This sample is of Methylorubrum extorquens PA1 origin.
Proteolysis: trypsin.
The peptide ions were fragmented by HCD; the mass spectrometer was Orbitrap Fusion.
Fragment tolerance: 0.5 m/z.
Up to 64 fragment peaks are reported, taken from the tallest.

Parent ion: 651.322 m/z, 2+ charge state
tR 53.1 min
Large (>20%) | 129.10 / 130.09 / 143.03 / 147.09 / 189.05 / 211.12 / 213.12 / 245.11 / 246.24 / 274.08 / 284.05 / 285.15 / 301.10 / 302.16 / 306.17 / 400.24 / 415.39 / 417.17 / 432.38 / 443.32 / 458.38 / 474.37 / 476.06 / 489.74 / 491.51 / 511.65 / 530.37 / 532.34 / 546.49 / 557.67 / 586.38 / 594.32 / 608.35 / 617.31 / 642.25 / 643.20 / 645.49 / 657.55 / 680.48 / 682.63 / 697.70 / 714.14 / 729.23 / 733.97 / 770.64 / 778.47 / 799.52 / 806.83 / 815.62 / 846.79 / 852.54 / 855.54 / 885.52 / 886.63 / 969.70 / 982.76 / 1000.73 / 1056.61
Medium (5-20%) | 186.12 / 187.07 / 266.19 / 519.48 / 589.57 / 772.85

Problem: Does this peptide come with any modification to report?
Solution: No, none to report.

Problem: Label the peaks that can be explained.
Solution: y1-H2O+ at 129.10 | y1+ at 147.09 | y2+ at 246.24 | a2+ at 274.08 | b2+ at 302.16 | b3+ at 417.17 | y8++ at 443.32 | y4+ at 458.38 | b4+ at 532.34 | y5+ at 586.38 | precursor-H2O++ at 642.25 | precursor-NH3++ at 643.20 | b5+ at 645.49 | y6+ at 657.55 | y7+ at 770.64 | y8+ at 885.52 | y9+ at 1000.73 | b9+ at 1056.61

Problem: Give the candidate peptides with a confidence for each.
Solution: {"DWDDLAKPDVK": "99%"}